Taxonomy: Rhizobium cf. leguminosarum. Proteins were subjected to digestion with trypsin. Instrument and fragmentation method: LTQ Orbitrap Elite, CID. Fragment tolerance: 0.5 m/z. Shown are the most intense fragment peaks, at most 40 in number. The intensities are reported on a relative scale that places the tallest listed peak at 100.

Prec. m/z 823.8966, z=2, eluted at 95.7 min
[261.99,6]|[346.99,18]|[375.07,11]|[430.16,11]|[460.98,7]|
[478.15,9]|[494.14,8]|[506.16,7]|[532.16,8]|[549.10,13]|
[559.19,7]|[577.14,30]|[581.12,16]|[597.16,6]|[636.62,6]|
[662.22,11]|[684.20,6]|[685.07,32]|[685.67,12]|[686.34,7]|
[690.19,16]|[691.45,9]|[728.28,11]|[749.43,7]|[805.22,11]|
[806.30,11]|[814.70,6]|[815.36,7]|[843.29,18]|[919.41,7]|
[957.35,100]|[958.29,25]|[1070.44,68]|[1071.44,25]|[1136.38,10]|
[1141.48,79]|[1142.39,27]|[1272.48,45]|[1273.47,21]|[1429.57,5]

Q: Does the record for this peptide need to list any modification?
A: Modifications to report: none.

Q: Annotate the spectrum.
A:
m/z 957.35: y8
m/z 1141.48: y10
m/z 1070.44: y9
m/z 1272.48: y11
m/z 577.14: b6
m/z 1142.39: y10 iso1
m/z 958.29: y8 iso1
m/z 1071.44: y9 iso1
m/z 1273.47: y11 iso1
m/z 346.99: y3
m/z 843.29: y7
m/z 581.12: y5
m/z 690.19: b7
m/z 549.10: a6
m/z 375.07: b4
m/z 728.28: y6
m/z 662.22: a7
m/z 1136.38: b11-17
m/z 478.15: a5
m/z 494.14: y4
m/z 506.16: b5
m/z 919.41: b9
m/z 559.19: b6-18
m/z 636.62: y11(2+)
m/z 261.99: b3
m/z 684.20: y12-18(2+)
m/z 814.70: precursor-18(2+)
m/z 1429.57: b13

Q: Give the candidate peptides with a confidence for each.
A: FGGLMAINDFSFEAK
Confidence: 0.99